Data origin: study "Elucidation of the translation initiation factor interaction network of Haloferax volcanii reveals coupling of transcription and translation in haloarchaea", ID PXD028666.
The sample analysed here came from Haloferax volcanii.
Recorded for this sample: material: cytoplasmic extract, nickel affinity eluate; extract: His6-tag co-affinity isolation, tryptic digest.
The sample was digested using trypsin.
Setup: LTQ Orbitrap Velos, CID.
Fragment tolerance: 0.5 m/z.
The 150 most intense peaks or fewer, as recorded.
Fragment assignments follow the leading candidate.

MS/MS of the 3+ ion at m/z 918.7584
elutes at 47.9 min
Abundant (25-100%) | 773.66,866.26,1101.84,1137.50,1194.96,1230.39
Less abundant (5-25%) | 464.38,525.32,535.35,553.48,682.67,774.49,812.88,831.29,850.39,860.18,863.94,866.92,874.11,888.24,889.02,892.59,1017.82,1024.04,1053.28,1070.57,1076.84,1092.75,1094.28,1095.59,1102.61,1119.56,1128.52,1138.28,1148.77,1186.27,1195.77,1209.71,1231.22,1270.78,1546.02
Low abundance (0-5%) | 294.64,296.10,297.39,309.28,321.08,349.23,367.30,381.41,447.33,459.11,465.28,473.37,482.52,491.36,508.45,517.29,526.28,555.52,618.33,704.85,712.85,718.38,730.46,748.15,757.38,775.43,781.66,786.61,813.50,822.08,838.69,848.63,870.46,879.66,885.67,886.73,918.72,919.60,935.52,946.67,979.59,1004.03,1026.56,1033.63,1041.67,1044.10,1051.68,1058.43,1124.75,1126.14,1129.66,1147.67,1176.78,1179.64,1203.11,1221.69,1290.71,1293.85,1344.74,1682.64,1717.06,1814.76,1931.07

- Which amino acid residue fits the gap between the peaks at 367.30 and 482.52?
  The match is aspartate (D): gap 115.22, residue mass 115.03.

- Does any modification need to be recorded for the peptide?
  No, none.

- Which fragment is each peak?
  1546.02 y(15); 773.66 y(15)^2+; 831.29 y(16)^2+ +D; 1053.28 y(20)^2+; 1101.84 y(21)^2+ +P; 1137.50 y(22)^2+ +A; 1194.96 y(23)^2+ +D; 1230.39 y(24)^2+ +A; 866.26 y(25)^3+ +H; 367.30 b(4); 482.52 b(5) +D; 553.48 b(6) +A; 979.59 b(10); 1209.71 b(12) +DD; 464.38 b(5)-H2O; 535.35 b(6)-H2O; 465.28 b(5)-H2O 13C

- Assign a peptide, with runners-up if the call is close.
  TGHADAPVDDDDSQTRGETAVGVVADR
Chance of being right: 0.98